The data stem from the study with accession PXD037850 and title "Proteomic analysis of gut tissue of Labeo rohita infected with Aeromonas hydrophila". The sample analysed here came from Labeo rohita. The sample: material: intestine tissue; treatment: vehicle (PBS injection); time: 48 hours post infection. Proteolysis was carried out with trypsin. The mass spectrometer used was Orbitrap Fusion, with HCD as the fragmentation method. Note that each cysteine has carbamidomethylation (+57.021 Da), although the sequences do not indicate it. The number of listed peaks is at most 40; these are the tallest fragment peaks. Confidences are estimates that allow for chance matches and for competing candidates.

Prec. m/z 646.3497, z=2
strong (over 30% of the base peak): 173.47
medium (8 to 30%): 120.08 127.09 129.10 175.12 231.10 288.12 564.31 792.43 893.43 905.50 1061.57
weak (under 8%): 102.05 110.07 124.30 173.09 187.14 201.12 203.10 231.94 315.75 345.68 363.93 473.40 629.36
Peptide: TEGVLDLFEIR, near certain
Modifications: none | Monoisotopic mass: 1290.6820 Da | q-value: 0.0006 | Species: Labeo rohita | Precursor neutral mass: 1290.685 Da
Annotated peaks: 102.05 = imm E, 120.08 = imm F, 175.12 = y1, 203.10 = a2, 231.10 = b2, 288.12 = b3, 564.31 = y4, 905.50 = y7